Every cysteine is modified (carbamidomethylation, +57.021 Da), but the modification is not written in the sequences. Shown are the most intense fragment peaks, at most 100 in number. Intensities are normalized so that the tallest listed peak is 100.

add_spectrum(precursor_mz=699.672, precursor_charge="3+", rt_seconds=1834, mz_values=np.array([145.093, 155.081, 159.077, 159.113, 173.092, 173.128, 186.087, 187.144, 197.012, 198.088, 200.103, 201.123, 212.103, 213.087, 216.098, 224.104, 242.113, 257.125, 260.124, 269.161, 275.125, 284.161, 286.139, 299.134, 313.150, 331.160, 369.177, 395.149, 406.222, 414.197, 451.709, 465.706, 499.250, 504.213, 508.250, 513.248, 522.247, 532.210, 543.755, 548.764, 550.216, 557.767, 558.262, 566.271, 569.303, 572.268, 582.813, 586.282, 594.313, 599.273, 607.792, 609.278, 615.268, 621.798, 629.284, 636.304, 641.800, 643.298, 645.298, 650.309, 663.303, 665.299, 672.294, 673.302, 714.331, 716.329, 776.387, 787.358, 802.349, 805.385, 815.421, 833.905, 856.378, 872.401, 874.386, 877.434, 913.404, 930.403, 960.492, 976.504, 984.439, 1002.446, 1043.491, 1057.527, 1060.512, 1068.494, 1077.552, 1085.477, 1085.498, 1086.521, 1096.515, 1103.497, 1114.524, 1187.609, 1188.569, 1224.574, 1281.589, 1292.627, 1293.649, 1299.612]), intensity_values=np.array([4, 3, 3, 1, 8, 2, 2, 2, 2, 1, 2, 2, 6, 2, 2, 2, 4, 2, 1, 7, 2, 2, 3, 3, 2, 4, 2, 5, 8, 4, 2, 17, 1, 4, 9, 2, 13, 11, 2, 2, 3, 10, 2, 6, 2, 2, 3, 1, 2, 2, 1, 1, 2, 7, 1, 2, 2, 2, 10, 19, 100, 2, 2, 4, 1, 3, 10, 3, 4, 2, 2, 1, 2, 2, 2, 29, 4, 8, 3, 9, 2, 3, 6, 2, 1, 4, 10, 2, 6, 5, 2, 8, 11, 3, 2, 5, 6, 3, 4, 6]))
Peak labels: y2 +HI (269.161); y3 +H (406.222); y5 +PC (663.303); y6 +I (776.387); y7 +T (877.434); y8 +V (976.504); y9 +T (1077.552); b2 +AT (173.092); b4 +GT (331.160); b2-18 (155.081); b3-18 (212.103); b4-18 (313.150); b5-18 (414.197); b7-18 (572.268); b8-18 (629.284); b10-18 (787.358); b11-18 (874.386); b12-18 (1002.446); b13-18 (1103.497); internal TG (159.077); internal TV-28 (173.128); internal SQ-18 (198.088); internal TV (201.123); internal SQ (216.098); internal TGT-18 (242.113); internal TGT (260.124); internal HH (275.125); internal PCH (395.149); internal PCHH (532.210)
What it could be:
1. ATGTTGTGSASQTVTIPCHHI, 99%
Mods: only the fixed ones | Elemental formula: C86H141N27O32S | Theoretical neutral mass: 2095.9957 Da | Matched intensity: 49% | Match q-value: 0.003 | Observed mass: 2095.994 Da | Specificity: one end was not made by the enzyme

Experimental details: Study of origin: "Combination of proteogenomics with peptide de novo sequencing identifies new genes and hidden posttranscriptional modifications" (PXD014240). The analysed material came from Sordaria macrospora. Experimental condition: strain: R19027 (wild type); genotype: wild type; genome: PRJNA391581; material: mycelium; time: 7 days; medium: BMM liquid medium; method: trypsin digestion, pH 8. Proteins were digested with trypsin.